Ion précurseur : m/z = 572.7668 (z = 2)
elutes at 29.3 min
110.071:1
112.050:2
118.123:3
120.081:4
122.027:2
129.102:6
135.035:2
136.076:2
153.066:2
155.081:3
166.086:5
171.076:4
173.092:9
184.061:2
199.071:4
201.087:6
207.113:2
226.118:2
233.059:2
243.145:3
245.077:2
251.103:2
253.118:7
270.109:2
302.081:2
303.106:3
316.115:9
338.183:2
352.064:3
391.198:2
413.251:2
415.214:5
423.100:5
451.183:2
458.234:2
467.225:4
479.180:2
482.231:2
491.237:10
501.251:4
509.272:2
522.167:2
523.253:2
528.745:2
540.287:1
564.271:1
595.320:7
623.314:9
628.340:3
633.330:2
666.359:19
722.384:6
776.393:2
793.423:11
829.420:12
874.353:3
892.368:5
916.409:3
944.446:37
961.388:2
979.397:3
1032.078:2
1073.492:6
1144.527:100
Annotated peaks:
136.076 → Y immonium
173.092 → a2
201.087 → b2
316.115 → b3
338.183 → y2
415.214 → y6^2
451.183 → a4
467.225 → y3
479.180 → b4
482.231 → b8^2
595.320 → y4
666.359 → y5
829.420 → y6
944.446 → y7
1073.492 → y8
1144.527 → precursor
What it could be:
1. AEDYAKERY: 0.99
Calculated mass: 1143.5197 Da | Share of listed intensity explained: 59% | Bond coverage: 8 of 8 | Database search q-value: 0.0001

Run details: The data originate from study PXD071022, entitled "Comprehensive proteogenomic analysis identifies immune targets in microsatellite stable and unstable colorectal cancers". The origin of the sample is Homo sapiens. Conditions of this sample: material: primary tumor tissue (sigmoid colon); clinical group: colon adenocarcinoma; extract: HLA class I peptides (W6/32 immunoprecipitation). Take into account that no protease digestion was applied to these peptides. The instrument used was Orbitrap Ascend.